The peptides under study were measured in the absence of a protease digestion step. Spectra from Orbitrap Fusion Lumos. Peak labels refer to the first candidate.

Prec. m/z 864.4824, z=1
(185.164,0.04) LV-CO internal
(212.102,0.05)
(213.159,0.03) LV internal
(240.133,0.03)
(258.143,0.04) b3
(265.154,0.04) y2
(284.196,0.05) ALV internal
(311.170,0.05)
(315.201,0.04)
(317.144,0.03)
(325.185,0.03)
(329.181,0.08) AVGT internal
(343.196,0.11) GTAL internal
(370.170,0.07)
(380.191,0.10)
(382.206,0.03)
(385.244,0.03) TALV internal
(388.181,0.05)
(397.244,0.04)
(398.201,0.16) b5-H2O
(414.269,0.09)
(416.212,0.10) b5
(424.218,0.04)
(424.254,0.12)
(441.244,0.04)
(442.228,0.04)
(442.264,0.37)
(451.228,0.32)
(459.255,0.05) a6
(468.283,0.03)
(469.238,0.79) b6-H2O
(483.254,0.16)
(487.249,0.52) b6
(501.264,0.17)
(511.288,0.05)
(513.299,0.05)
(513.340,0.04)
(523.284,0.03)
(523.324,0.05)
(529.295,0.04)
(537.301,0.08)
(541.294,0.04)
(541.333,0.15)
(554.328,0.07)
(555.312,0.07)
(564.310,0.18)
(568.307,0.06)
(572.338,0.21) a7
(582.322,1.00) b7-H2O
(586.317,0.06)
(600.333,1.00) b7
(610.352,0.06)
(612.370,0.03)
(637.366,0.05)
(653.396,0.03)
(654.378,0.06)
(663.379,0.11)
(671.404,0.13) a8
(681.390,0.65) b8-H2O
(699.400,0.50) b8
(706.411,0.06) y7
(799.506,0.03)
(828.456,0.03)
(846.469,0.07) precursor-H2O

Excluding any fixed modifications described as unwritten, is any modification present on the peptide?
No, there is none to report.

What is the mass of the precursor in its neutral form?
863.475 Da, found by subtracting 1.00728 from the m/z and multiplying the difference by 1.

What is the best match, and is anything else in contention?
SAVGTALVF
Reliability: 0.99

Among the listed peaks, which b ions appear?
b3, b5, b6, b7 and b8.